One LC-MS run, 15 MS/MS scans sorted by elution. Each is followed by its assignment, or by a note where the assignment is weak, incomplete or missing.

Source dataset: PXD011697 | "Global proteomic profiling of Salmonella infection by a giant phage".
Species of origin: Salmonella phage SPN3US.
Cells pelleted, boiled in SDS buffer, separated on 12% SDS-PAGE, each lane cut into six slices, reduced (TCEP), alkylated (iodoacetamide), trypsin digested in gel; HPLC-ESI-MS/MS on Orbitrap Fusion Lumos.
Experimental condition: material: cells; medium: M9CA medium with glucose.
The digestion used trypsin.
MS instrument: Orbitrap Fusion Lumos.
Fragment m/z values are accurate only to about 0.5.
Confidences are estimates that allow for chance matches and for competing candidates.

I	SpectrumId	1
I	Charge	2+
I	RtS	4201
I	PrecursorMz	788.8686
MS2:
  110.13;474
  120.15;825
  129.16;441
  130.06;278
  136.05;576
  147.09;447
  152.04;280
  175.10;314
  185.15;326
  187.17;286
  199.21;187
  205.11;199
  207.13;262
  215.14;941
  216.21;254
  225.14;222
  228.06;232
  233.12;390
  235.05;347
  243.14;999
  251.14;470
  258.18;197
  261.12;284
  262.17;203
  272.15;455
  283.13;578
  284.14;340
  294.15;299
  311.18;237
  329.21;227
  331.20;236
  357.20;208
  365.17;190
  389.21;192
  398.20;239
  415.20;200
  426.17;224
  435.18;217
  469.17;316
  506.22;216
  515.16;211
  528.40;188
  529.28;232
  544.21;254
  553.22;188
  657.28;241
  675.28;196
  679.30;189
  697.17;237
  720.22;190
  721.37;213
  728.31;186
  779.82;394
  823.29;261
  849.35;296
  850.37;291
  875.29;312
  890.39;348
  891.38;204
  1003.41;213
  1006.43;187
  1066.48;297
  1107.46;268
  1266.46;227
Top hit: ELINTMGDYAHIAE (90%)
Fragment annotation: 110.13 [imm. H], 136.05 [imm. Y], 215.14 [a2], 225.14 [b2-H2O], 243.14 [b2], 469.17 [y4], 553.22 [b5-H2O], 779.82 [prec-H2O++], 875.29 [y8], 1006.43 [y9], 1107.46 [y10]

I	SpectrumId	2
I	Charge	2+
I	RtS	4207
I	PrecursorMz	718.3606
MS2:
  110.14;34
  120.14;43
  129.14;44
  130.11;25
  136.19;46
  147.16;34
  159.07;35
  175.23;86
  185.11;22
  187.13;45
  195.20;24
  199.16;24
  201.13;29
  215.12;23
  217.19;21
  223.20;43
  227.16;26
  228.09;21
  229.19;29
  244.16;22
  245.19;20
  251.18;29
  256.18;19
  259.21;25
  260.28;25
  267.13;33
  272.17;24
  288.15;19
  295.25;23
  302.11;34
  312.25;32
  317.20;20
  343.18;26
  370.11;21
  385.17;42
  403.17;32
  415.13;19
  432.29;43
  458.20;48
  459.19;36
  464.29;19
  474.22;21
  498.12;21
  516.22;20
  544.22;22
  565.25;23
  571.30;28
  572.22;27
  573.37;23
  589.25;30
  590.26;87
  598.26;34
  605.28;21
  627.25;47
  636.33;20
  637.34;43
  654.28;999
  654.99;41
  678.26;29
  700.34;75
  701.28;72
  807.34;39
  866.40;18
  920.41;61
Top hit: DADTLLELTETSK (90%)
Fragment annotation: 129.14 [y1-H2O], 147.16 [y1], 159.07 [a2], 187.13 [b2], 217.19 [y2-NH3], 302.11 [b3], 385.17 [b4-H2O], 403.17 [b4], 464.29 [y4], 516.22 [b5], 565.25 [y5], 807.34 [y7], 920.41 [y8]

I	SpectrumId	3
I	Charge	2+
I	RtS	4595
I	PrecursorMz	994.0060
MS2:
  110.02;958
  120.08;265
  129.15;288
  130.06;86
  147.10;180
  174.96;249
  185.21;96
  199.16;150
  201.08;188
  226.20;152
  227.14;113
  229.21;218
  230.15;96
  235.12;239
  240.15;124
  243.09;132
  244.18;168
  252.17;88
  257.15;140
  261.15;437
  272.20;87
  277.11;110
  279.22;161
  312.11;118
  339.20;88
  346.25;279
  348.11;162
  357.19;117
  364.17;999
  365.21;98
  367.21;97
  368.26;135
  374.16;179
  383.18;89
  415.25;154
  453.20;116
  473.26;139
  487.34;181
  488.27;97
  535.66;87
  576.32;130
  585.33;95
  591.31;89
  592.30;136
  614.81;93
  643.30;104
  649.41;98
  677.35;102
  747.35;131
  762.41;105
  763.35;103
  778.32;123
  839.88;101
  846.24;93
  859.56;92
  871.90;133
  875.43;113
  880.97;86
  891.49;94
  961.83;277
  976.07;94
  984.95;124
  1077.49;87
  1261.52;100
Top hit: IIHPMGEIDAM[Oxidation]EFLINK (99%)
Fragment annotation: 110.02 [imm. H], 120.08 [imm. F], 129.15 [y1-H2O], 147.10 [y1], 199.16 [a2], 227.14 [b2], 243.09 [y2-H2O], 261.15 [y2], 346.25 [b3-H2O], 357.19 [y3-NH3], 364.17 [b3], 365.21 [b3 isotope], 374.16 [y3], 487.34 [y4], 592.30 [b5], 649.41 [b6], 778.32 [b7], 880.97 [y15++], 891.49 [b8], 984.95 [prec-H2O++], 1077.49 [b10]

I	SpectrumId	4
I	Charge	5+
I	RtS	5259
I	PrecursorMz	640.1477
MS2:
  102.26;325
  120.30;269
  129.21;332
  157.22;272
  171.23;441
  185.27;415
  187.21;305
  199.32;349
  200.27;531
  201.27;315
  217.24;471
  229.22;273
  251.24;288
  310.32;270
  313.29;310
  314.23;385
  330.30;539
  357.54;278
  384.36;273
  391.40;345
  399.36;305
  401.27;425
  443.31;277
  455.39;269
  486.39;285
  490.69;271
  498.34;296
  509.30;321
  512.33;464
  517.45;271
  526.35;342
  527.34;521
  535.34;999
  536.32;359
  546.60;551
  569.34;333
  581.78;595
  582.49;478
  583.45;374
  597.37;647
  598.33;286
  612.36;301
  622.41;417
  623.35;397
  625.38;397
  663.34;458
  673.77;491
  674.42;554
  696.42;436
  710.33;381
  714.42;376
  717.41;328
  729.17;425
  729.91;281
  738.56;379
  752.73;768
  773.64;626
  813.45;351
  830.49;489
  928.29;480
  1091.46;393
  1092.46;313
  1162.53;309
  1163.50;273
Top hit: TDLITVAVEPTDSPVIAQALAGEEIKPGPHK (45%); or TDLITVAVEPTDSPVIAQALAGEELKPGPHK (45%)
The sequence fits with Ile and with Leu.
Fragment annotation for the first candidate: 129.21 [y1-H2O], 217.24 [b2], 330.30 [b3], 443.31 [b4], 517.45 [y5-H2O], 535.34 [y5], 536.32 [y5 isotope], 663.34 [y6], 714.42 [b7], 752.73 [y22+++], 773.64 [y15++], 813.45 [b8], 928.29 [y18++], 1091.46 [y10], 1092.46 [y10 isotope], 1162.53 [y11], 1163.50 [y11 isotope]

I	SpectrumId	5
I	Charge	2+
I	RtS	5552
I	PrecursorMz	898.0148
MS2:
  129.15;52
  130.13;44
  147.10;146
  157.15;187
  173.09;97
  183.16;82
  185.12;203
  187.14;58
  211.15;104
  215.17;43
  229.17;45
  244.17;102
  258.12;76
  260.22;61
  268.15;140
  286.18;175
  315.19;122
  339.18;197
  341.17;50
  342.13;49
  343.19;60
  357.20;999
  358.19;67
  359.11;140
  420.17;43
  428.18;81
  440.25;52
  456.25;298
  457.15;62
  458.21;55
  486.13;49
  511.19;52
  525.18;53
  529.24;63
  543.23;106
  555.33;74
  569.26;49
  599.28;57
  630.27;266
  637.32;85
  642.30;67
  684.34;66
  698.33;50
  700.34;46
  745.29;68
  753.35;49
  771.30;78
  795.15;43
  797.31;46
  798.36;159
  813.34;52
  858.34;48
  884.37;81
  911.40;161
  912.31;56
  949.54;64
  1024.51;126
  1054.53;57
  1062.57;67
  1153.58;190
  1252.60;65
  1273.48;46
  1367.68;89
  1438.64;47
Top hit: AITAADVELLNEVVPLK (99%)
Fragment annotation: 147.10 [y1], 157.15 [a2], 185.12 [b2], 258.12 [a3], 260.22 [y2], 268.15 [b3-H2O], 286.18 [b3], 339.18 [b4-H2O or y3-H2O], 357.20 [y3], 358.19 [y3 isotope], 428.18 [b5], 456.25 [y4], 457.15 [y4 isotope], 525.18 [b6-H2O], 543.23 [b6], 555.33 [y5], 642.30 [b7], 684.34 [y6], 753.35 [b8-H2O], 771.30 [b8], 798.36 [y7], 884.37 [b9], 911.40 [y8], 912.31 [y8 isotope], 1024.51 [y9], 1153.58 [y10], 1252.60 [y11], 1367.68 [y12]

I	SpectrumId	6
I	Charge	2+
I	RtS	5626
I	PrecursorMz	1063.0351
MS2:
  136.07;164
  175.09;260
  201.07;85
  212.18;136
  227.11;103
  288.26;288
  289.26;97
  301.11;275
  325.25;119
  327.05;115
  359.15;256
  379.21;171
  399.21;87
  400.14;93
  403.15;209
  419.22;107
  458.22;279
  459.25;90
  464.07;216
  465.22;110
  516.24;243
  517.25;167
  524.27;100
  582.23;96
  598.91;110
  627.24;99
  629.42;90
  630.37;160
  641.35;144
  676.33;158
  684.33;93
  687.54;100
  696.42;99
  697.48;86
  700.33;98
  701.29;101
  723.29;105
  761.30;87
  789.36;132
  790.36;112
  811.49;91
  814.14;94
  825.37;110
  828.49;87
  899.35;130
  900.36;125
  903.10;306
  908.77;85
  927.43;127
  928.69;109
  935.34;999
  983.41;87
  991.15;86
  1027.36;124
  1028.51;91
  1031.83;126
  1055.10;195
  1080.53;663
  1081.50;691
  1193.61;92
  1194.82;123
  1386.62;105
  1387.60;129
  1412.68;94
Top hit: DGQYYLTEQQAQAILDLR (99%)
Fragment annotation: 136.07 [imm. Y], 175.09 [y1], 288.26 [y2], 301.11 [b3], 403.15 [y3], 464.07 [b4], 516.24 [y4], 627.24 [b5], 629.42 [y5], 700.33 [y6], 723.29 [b6-NH3], 828.49 [y7], 899.35 [y8], 1080.53 [b9-H2O]

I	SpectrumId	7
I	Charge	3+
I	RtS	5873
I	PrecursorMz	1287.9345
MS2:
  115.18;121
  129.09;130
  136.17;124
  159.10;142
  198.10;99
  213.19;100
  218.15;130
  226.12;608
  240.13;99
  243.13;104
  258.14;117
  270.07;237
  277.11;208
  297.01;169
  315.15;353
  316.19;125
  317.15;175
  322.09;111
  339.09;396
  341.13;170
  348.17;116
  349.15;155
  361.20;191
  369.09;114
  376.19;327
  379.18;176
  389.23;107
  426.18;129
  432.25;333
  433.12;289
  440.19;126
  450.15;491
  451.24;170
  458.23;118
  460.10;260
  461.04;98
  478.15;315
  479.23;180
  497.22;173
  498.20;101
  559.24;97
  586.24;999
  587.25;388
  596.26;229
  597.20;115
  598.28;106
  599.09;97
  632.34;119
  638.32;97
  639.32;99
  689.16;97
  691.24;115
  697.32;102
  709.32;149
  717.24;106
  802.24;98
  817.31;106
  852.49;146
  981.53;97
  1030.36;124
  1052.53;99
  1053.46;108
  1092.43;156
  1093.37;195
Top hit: TGVGYPQLSAVIEC[Carbamidomethyl]ADAAHGLGGMIVSDGGC[Carbamidomethyl]TMPGDVAK (90%)
Fragment annotation: 129.09 [y1-H2O], 159.10 [b2 or y3++], 218.15 [y2], 240.13 [b3-H2O], 258.14 [b3], 315.15 [b4], 317.15 [y3], 432.25 [y4], 450.15 [a5], 478.15 [b5], 586.24 [y6], 587.25 [y6 isotope], 697.32 [y14++], 717.24 [y7], 1092.43 [y11]

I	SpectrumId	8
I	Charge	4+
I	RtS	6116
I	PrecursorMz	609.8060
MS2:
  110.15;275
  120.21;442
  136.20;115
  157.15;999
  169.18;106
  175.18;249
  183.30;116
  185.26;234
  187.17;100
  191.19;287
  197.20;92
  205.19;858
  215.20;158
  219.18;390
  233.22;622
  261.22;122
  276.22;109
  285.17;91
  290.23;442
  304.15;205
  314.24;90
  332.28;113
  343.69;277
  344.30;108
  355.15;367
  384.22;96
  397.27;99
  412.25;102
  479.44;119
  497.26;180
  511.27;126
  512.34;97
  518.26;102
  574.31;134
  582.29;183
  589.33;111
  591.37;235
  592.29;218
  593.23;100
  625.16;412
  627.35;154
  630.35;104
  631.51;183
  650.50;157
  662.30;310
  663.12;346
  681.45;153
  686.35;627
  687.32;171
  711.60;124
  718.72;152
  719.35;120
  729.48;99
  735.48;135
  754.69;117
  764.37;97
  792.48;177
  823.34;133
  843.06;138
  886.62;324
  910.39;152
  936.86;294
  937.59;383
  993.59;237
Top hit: TMAFLTSTFHYLLSHPAIDDR (99%)
Fragment annotation: 110.15 [imm. H], 120.21 [imm. F], 136.20 [imm. Y], 157.15 [y1-H2O], 175.18 [y1], 205.19 [a2], 233.22 [b2], 276.22 [a3], 290.23 [y2], 304.15 [b3], 343.69 [y6++], 412.25 [y7++], 518.26 [y4], 589.33 [y5], 625.16 [y16+++], 650.50 [y11++], 663.12 [y17+++], 686.35 [y6], 687.32 [y6 isotope], 792.48 [y13++], 823.34 [y7], 843.06 [y14++], 886.62 [y15++], 910.39 [y8], 993.59 [y17++]

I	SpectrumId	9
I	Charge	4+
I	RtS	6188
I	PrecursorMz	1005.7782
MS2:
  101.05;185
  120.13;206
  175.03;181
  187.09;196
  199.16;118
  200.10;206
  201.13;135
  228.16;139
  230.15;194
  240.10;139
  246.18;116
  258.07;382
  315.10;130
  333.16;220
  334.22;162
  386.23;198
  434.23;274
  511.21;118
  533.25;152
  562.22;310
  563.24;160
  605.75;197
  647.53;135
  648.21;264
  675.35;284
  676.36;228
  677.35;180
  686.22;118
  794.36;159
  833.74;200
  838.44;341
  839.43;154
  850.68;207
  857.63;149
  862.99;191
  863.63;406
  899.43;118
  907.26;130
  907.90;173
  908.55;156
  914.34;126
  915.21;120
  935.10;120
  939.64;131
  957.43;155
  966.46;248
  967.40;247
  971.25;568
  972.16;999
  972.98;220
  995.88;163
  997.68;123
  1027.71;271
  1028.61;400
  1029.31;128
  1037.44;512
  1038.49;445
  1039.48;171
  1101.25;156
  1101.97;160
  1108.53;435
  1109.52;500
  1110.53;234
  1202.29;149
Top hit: LM[Oxidation]HIHENRPGVLTALNQIFAEQGVNIAAQYLQTSAR (99%)
Fragment annotation: 120.13 [imm. F], 175.03 [y1], 246.18 [y2], 315.10 [y3-H2O], 333.16 [y3], 434.23 [y4], 511.21 [b4], 562.22 [y5], 648.21 [b5], 675.35 [y6], 838.44 [y7], 839.43 [y7 isotope], 966.46 [y8], 971.25 [b17++], 1027.71 [b18++], 1037.44 [y9], 1101.25 [b19++], 1108.53 [y10]

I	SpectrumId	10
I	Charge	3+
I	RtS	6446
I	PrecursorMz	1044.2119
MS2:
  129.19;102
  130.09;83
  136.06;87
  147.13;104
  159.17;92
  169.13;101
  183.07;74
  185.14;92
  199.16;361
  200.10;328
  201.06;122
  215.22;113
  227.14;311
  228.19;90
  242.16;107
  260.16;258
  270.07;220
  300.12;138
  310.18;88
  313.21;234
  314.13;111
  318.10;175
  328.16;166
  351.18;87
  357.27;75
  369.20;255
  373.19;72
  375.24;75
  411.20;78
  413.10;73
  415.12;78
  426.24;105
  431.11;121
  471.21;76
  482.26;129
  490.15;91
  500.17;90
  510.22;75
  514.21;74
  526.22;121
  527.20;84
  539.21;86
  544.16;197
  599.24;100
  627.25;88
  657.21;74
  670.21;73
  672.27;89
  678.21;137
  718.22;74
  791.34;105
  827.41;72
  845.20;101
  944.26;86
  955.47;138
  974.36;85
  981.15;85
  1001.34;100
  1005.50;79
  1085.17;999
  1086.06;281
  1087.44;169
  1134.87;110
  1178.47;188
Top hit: LLTTDMTSVPATVIGEEVADLSLRENDIK (90%)
Fragment annotation: 147.13 [y1], 199.16 [a2], 227.14 [b2], 242.16 [y2-H2O], 260.16 [y2], 300.12 [a3], 310.18 [b3-H2O], 328.16 [b3], 357.27 [y3-H2O], 375.24 [y3], 411.20 [b4-H2O], 471.21 [y4-H2O], 526.22 [b5-H2O], 657.21 [b6-H2O], 974.36 [y8], 1085.17 [y20++], 1087.44 [y9], 1134.87 [y21++]

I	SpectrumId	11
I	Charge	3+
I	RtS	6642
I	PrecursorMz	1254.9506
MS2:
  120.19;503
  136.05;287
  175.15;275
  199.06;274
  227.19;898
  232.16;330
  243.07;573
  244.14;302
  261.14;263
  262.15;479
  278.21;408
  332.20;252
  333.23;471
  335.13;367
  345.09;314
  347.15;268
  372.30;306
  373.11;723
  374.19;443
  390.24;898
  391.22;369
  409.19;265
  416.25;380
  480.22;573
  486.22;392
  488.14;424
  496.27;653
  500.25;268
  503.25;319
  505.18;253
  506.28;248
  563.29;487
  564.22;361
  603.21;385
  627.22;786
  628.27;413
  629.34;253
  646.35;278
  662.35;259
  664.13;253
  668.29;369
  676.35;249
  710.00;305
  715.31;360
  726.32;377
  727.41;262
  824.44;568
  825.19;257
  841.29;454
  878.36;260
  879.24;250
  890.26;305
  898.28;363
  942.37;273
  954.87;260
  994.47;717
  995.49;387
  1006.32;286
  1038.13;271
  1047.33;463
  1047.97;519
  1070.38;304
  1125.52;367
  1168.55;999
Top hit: QNFLQTDASINHGNSGGALVNSLGELMGINTLSFDK (90%)
Fragment annotation: 120.19 [imm. F], 243.07 [b2], 262.15 [y2], 390.24 [b3], 409.19 [y3], 496.27 [y4], 503.25 [b4], 824.44 [y7], 994.47 [y9], 995.49 [y9 isotope], 1070.38 [b21++], 1125.52 [y10]

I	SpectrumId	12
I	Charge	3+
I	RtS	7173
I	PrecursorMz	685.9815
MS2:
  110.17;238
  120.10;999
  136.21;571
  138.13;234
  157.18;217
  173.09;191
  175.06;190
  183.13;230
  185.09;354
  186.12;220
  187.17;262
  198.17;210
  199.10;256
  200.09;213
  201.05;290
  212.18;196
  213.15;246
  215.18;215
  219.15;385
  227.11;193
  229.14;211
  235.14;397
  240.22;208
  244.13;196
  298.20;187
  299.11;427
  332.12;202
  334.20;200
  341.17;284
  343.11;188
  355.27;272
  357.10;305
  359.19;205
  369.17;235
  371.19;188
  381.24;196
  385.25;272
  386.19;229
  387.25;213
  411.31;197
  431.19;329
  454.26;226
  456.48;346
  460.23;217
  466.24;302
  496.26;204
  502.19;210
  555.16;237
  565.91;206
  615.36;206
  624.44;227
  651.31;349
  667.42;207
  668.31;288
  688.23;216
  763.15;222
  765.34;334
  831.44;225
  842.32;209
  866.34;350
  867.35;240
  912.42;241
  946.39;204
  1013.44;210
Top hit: YSMNISM[Oxidation]SLFTNGQFSGR (65%); or YSM[Oxidation]NISMSLFTNGQFSGR (25%)
The fragments leave the site open.
Fragment annotation for the first candidate: 120.10 [imm. F], 136.21 [imm. Y], 157.18 [y1-H2O], 175.06 [y1], 215.18 [y2-NH3], 466.24 [y4], 496.26 [b4], 651.31 [y6], 765.34 [y7], 866.34 [y8], 867.35 [y8 isotope], 912.42 [b8-H2O], 1013.44 [y9]

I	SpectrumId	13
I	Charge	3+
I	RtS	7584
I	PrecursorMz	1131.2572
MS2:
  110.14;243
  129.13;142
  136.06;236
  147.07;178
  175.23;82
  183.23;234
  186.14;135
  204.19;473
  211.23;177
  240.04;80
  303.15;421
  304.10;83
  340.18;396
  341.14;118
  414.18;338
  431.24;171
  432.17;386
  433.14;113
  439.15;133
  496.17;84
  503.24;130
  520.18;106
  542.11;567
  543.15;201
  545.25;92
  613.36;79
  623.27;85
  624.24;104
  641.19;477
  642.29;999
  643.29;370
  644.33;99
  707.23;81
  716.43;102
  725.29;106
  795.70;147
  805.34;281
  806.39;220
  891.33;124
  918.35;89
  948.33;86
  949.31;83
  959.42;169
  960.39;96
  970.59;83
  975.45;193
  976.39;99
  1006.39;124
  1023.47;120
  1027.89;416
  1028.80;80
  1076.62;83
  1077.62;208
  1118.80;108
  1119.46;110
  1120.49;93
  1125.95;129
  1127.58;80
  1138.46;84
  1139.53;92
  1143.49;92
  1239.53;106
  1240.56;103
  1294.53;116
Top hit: [Gln->pyro-Glu]-QSSQQVIHDLLDTLLQHNVTYGIYPIEVGK (99%)
Fragment annotation: 110.14 [imm. H], 136.06 [imm. Y], 147.07 [y1], 204.19 [y2], 303.15 [y3], 414.18 [b4], 432.17 [y4], 433.14 [y4 isotope], 542.11 [b5], 543.15 [b5 isotope], 545.25 [y5], 613.36 [a6], 623.27 [b6-H2O], 624.24 [b6-NH3 or y6-H2O], 641.19 [b6], 642.29 [y6], 643.29 [y6 isotope], 805.34 [y7], 891.33 [b8], 918.35 [y8], 970.59 [b17++], 975.45 [y9], 976.39 [y9 isotope], 1006.39 [b9], 1023.47 [y18++], 1027.89 [b18++], 1119.46 [b10], 1127.58 [b20++], 1138.46 [y10], 1239.53 [y11], 1240.56 [y11 isotope]

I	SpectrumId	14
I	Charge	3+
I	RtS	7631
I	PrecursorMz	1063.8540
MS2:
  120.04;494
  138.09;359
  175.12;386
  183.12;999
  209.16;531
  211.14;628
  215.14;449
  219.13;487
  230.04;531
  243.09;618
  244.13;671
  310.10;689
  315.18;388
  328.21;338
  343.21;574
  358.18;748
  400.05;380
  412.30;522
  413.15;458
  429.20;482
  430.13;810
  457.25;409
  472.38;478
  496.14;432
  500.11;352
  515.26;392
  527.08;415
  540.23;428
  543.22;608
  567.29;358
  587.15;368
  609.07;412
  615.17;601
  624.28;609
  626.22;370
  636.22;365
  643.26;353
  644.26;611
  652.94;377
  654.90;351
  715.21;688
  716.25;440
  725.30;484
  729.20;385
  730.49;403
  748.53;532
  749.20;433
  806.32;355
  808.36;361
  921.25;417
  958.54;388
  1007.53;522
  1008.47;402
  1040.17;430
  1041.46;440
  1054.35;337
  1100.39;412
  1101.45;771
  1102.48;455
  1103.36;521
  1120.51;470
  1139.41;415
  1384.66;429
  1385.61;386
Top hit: AM[Oxidation]FEETTLSLNDLVLPIFVEEELDDYK (90%)
Fragment annotation: 120.04 [imm. F], 219.13 [b2], 310.10 [y2], 540.23 [y4], 624.28 [b5], 725.30 [b6], 1139.41 [y9 or b10]

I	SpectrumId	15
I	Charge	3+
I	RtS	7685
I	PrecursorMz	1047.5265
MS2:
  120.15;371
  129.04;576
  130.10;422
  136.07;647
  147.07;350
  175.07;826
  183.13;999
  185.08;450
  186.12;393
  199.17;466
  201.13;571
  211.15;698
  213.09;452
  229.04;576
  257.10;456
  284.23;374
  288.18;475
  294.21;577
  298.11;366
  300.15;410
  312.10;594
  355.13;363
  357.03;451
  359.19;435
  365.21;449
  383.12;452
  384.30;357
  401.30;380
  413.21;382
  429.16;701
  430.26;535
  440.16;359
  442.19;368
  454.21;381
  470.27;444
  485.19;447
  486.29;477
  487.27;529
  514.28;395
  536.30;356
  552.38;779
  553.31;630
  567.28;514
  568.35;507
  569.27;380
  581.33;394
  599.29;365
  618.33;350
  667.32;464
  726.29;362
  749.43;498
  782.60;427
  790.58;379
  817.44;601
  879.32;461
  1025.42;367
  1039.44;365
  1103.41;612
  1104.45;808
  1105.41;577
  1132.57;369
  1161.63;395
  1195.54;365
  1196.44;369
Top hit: DLANALDTSHGVGAQLPLTAAVM[Oxidation]EMMQALR (80%); or DLANALDTSHGVGAQLPLTAAVMEM[Oxidation]MQALR (5%)
The fragments leave the site open.
Fragment annotation for the first candidate: 175.07 [y1], 201.13 [a2], 229.04 [b2], 288.18 [y2], 300.15 [b3], 359.19 [y3], 485.19 [b5], 487.27 [y4], 618.33 [y5], 726.29 [b15++], 749.43 [y6], 782.60 [b16++], 1025.42 [y8], 1132.57 [b23++], 1195.54 [y10]